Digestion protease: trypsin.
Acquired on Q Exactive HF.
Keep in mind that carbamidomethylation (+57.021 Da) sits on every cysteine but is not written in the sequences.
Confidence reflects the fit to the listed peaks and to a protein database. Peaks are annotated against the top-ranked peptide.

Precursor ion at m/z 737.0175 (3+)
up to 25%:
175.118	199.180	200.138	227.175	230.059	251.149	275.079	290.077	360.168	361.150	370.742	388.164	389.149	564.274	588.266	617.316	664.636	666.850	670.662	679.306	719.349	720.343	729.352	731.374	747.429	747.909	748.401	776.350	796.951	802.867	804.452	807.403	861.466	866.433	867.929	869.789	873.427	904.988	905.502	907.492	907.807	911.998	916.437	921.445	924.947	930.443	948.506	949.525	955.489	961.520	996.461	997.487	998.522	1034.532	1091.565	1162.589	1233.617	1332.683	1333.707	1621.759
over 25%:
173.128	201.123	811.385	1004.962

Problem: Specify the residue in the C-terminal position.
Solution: K, lysine.

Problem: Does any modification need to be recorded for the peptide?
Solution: No, none.

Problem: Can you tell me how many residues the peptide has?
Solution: It contains 19 residues.

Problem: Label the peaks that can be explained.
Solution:
ion	m/z
y5	564.274
y6	679.306
y7	807.403
y8	921.445
y9	1034.532
y10	1162.589
y11	1233.617
y11++	617.316
y12	1332.683
y12++	666.850
y13++	731.374
y14	1621.759
y14++	811.385
y15++	867.929
y16++	924.947
y17++	1004.962
b2	201.123
b3	361.150
y14-NH3++	802.867
y16-NH3++	916.437
y17-NH3++	996.461
a2	173.128
CN internal	275.079
ICN internal	388.164
CEV internal	389.149

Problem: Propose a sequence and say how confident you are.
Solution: SICNICEVAQINKDCSGLK (very strong)

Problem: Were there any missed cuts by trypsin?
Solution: Missed cleavages: 1; C-terminal to K13.